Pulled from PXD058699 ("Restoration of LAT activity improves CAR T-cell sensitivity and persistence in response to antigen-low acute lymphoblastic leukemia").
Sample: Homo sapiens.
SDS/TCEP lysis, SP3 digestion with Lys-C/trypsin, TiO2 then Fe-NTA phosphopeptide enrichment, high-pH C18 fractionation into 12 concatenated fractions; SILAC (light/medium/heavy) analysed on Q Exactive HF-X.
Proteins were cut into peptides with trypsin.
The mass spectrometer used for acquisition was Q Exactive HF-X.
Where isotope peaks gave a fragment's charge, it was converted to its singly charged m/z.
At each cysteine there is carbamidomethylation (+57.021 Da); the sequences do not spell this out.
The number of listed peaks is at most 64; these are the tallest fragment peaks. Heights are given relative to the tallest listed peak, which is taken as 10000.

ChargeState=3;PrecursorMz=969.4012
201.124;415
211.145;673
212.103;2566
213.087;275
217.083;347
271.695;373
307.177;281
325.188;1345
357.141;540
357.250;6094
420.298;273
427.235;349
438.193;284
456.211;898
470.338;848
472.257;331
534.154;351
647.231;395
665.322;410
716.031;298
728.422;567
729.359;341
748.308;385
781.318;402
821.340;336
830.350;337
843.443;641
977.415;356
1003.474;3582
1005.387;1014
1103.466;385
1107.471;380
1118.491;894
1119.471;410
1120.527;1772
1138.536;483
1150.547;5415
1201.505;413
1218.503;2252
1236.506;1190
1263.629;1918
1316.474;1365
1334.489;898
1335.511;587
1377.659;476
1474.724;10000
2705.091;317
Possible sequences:
* DTAS(+79.97)VKSSS(+79.97)S(+79.97)LEPNLFCDEEIPIK (15%)
* DTAS(+79.97)VKS(+79.97)SSS(+79.97)LEPNLFCDEEIPIK (15%)
* DTAS(+79.97)VKSS(+79.97)SS(+79.97)LEPNLFCDEEIPIK (15%)
* DTAS(+79.97)VKSS(+79.97)S(+79.97)SLEPNLFCDEEIPIK (10%)
* another sequence or form (45%)
The fragments leave the site open.
Assigned peaks (first sequence): 1474.72 y12, 357.25 y3, 1150.55 y9, 1003.47 y8, 212.10 int(PN), 1263.63 y10, 325.19 int(PNL), 456.21 b5-H3PO4, 1334.49 b12-H3PO4, 470.34 y4, 211.15 int(IP), 843.44 y7, 728.42 y6, 357.14 b4-H3PO4, 1377.66 y11, 534.15 int(CDEE), 217.08 b2, 729.36 y12-NH3^2, 472.26 int(PNLF)